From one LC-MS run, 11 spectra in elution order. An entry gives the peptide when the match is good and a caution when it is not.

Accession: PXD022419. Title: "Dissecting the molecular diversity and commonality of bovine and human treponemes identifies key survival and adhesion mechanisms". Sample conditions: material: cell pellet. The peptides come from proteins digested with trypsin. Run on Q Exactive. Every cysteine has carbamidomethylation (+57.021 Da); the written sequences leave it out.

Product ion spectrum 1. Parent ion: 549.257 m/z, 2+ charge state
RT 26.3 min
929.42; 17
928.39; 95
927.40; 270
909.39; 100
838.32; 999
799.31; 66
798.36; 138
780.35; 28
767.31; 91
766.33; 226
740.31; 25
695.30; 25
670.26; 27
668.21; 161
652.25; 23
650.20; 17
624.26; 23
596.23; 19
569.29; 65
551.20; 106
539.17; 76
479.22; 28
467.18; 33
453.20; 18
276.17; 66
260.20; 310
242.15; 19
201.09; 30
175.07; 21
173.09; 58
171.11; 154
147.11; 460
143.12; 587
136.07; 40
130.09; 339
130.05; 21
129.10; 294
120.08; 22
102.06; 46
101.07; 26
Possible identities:
1. AVEGGDTADIK plus a sodium ion in place of a proton (+21.982 Da), site not determined, probability 90%
Fragment matches: 147.11 y1 +K, 260.20 y2 +I, 798.36 y8, 927.40 y9 +E, 171.11 b2 +AV, 551.20 b6, 652.25 b7 +T, 838.32 b9 +AD, 129.10 y1-18, 130.09 y1-17, 780.35 y8-18, 909.39 y9-18, 143.12 a2, 624.26 a7, 173.09 internal TA, 102.06 imm E

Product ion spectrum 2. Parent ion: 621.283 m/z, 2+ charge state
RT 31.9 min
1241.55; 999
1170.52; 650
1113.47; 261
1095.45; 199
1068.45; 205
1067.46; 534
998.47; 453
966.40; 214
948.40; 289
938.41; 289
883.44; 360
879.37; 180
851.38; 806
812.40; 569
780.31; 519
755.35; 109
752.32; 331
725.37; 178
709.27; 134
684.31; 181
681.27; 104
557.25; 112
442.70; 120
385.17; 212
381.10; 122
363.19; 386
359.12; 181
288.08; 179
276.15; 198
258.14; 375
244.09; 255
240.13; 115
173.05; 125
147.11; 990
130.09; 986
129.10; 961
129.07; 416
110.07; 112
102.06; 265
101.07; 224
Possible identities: no confident match

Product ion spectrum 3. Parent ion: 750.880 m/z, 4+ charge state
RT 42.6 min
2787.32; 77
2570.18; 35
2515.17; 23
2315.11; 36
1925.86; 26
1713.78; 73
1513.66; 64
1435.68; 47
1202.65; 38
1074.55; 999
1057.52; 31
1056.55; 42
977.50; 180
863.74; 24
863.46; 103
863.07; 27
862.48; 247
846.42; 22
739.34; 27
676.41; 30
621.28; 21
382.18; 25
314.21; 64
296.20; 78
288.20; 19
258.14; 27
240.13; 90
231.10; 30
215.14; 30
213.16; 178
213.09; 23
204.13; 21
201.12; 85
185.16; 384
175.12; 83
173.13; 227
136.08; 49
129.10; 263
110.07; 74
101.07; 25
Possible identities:
1. VLTVASNHEETKETEEKPN(deam)GEQFLIR isolated at M+1, probability 90%
Bonds covered: 11 of 25
Residues the ladder does not order: V1-L2, A5-N7, H8-E16, G20-E21, Q22-L24
Fragment matches: 175.12 y1 +R, 288.20 y2 +I, 676.41 y5 +QFL, 862.48 y7 +GE, 977.50 y8 +N(deam), 1074.55 y9 +P, 1202.65 y10 +K, 2315.11 y19, 863.07 y22(3+) +ASN, 2787.32 y24 +TV, 213.16 b2 +VL, 314.21 b3 +T, 1056.55 y9-18, 1057.52 y9-17, 2570.18 y22-17, 296.20 b3-18, 185.16 a2, 173.13 internal TV-28, 201.12 internal TV, 213.09 internal PN(deam), 215.14 internal LT, 231.10 internal ET, 240.13 internal KE-18, 258.14 internal KE, 101.07 imm Q, 110.07 imm H

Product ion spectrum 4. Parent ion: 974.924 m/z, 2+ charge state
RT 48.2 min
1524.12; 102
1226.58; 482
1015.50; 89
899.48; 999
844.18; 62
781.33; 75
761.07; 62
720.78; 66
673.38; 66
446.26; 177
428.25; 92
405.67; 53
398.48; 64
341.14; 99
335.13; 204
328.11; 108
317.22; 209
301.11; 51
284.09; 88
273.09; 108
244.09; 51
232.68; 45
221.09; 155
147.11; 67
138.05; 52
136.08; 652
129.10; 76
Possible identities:
1. YGNEN(deam)GSPDDPENIEGLK, probability 90%
Bonds covered: 8 of 17
Residues the ladder does not order: Y1-G2, E4-S7, P8-D10, P11-E12, N13-I14, G16-L17
Fragment matches: 147.11 y1 +K, 317.22 y3 +GL, 446.26 y4 +E, 673.38 y6 +NI, 899.48 y8 +PE, 1226.58 y11 +PDD, 221.09 b2 +YG, 335.13 b3 +N, 129.10 y1-18, 428.25 y4-18, 244.09 internal NE, 301.11 internal GNE, 328.11 internal PDD, 341.14 internal PEN, 136.08 imm Y

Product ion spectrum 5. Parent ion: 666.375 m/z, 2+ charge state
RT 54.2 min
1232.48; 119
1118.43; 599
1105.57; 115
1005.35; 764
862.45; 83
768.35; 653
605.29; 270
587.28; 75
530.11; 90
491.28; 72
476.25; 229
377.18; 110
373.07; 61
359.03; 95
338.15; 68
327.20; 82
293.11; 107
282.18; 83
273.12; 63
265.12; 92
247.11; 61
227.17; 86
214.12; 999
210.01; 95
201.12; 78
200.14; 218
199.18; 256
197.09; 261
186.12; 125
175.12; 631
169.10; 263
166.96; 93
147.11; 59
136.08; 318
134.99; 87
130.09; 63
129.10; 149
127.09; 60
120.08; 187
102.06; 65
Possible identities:
1. LLSGVEQ(deam)ISSAVK, probability 70%
Fragment matches: 147.11 y1 +K, 491.28 y5, 862.45 y8 +EQ(deam)I, 1105.57 y11 +SGV, 227.17 b2 +LL, 129.10 y1-18, 130.09 y1-17, 199.18 a2, 102.06 imm E

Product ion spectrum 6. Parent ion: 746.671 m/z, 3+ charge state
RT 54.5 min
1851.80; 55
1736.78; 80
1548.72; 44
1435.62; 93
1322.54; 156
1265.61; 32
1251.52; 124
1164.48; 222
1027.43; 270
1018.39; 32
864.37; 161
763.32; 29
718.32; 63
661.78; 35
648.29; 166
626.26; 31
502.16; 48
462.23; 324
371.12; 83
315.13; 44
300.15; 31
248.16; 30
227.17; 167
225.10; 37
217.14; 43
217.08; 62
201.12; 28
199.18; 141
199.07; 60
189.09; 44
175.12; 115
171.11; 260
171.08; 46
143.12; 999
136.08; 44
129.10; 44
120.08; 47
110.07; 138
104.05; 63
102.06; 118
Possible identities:
1. GIESN(deam)GMLLASHYTDADGTER, probability 90%
Bonds covered: 15 of 20
Residues the ladder does not order: G1-I2, G6-M7, A16-D17, G18-E20
Fragment matches: 175.12 y1 +R, 462.23 y4 +GTE, 648.29 y6 +AD, 763.32 y7 +D, 864.37 y8 +T, 1027.43 y9 +Y, 1164.48 y10 +H, 1251.52 y11 +S, 626.26 y11(2+), 661.78 y12(2+) +A, 718.32 y13(2+) +L, 1548.72 y14 +L, 1736.78 y16 +GM, 1851.80 y17 +N(deam), 171.11 b2 +GI, 300.15 b3 +E, 143.12 a2, 189.09 internal ES-28, 199.07 internal ES-18, 199.18 internal LL-28, 217.08 internal ES, 225.10 internal SH, 227.17 internal LL, 102.06 imm E, 104.05 imm M, 110.07 imm H, 136.08 imm Y

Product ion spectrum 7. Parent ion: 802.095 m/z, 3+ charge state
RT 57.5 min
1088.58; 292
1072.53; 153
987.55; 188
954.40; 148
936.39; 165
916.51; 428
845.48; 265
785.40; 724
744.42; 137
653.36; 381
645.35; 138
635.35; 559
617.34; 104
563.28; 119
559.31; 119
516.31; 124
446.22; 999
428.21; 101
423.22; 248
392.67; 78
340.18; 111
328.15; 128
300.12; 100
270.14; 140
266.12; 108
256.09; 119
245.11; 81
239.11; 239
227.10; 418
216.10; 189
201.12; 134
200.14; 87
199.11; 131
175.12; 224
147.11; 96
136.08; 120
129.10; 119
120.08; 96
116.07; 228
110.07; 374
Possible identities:
1. HTVTLTPPINGTVTSVPEIPSDK isolated at M+1, probability 65%
2. HTVTLTPPIN(deam)GTVTSVPEIPSDK, probability 20%
The 1 Da shift has two readings: isotope or deamidation.
Fragment matches under the best match: 147.11 y1 +K, 446.22 y4 +PSD, 559.31 y5 +I, 785.40 y7 +PE, 239.11 b2 +HT, 653.36 b6, 129.10 y1-18, 245.11 y2-17, 428.21 y4-18, 635.35 b6-18, 199.11 internal TP, 201.12 internal TV, 227.10 internal PE, 300.12 internal PSD, 340.18 internal PEI, 110.07 imm H

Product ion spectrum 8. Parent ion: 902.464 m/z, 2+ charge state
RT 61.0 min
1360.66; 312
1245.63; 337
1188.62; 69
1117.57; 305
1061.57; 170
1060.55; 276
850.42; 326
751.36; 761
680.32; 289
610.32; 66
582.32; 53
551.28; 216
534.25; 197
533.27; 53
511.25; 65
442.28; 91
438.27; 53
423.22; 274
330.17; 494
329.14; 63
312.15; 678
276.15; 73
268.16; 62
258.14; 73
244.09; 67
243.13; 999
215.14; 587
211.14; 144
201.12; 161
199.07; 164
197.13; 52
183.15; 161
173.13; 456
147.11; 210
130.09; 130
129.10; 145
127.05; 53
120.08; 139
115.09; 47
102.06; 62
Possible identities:
1. IESLN(deam)GAGPLVAEQFEK isolated at M+1, probability 90%
Bonds covered: 14 of 16
Residues the ladder does not order: I1-E2, P9-L10
Fragment matches: 147.11 y1 +K, 276.15 y2 +E, 423.22 y3 +F, 551.28 y4 +Q, 680.32 y5 +E, 751.36 y6 +A, 850.42 y7 +V, 1060.55 y9 +PL, 1117.57 y10 +G, 1188.62 y11 +A, 1245.63 y12 +G, 1360.66 y13 +N(deam), 243.13 b2 +IE, 330.17 b3 +S, 129.10 y1-18, 130.09 y1-17, 258.14 y2-18, 533.27 y4-18, 534.25 y4-17, 312.15 b3-18, 215.14 a2, 173.13 internal SL-28, 183.15 internal PL-28, 201.12 internal SL, 211.14 internal PL, 244.09 internal N(deam)GA, 268.16 internal GPL, 329.14 internal AEQ, 102.06 imm E, 120.08 imm F

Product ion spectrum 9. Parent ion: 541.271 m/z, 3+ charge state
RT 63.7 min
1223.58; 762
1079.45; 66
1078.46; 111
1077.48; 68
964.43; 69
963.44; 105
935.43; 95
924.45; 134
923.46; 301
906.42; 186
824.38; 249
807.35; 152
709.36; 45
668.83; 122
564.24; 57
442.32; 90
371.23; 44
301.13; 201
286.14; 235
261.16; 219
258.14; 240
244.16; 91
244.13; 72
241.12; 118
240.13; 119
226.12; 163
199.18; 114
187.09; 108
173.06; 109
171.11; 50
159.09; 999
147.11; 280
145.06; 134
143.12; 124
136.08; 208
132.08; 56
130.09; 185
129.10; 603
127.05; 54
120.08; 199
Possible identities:
1. N(deam)GLLGGWVDRYENK, probability 90%
Bonds covered: 8 of 13
Residues the ladder does not order: N1-G2, G5-W7, R10-E12
Fragment matches: 147.11 y1 +K, 261.16 y2 +N, 709.36 y5 +RYE, 824.38 y6 +D, 923.46 y7 +V, 1223.58 y10 +GGW, 668.83 y11(2+) +L, 173.06 b2 +N(deam)G, 286.14 b3 +L, 129.10 y1-18, 130.09 y1-17, 244.13 y2-17, 187.09 y3-17(2+), 807.35 y6-17, 906.42 y7-17, 145.06 a2, 258.14 a3, 143.12 internal GL-28, 171.11 internal GL, 301.13 internal GGW, 564.24 internal DRYE, 136.08 imm Y, 159.09 imm W

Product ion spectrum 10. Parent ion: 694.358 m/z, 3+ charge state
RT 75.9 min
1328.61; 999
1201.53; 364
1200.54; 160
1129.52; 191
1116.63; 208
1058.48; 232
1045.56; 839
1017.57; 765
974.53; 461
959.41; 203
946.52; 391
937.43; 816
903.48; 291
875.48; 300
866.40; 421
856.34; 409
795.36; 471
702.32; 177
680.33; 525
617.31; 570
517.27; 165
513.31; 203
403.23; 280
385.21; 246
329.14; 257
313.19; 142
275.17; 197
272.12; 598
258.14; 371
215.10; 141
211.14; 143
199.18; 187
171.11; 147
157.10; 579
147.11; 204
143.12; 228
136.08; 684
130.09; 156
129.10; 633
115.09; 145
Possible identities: no peptide assigned

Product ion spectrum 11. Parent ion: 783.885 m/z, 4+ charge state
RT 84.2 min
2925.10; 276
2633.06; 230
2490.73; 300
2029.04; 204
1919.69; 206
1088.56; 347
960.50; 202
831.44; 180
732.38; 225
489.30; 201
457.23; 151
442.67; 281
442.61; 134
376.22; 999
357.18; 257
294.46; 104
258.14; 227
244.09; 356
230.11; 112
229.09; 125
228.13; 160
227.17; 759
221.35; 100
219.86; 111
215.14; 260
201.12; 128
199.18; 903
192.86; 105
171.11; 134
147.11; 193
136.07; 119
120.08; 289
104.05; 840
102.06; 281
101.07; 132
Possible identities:
1. IITDSMN(deam)EMAAGAVQINNAVQEVNEITQK, probability 25%
2. IITDSMNEMAAGAVQINN(deam)AVQEVNEITQK, probability 25%
3. IITDSMNEMAAGAVQIN(deam)NAVQEVNEITQK, probability 25%
4. IITDSMNEMAAGAVQ(deam)INNAVQEVNEITQK, probability 5%
Fragment matches under the best match: 147.11 y1 +K, 376.22 y3 +TQ, 489.30 y4 +I, 732.38 y6 +NE, 831.44 y7 +V, 960.50 y8 +E, 1088.56 y9 +Q, 227.17 b2 +II, 258.14 y2-17, 199.18 a2, 171.11 internal AV, 215.14 internal IT, 228.13 internal VQ, 229.09 internal NN, 230.11 internal TQ, 244.09 internal NE, 357.18 internal VQE, 101.07 imm Q, 102.06 imm E, 104.05 imm M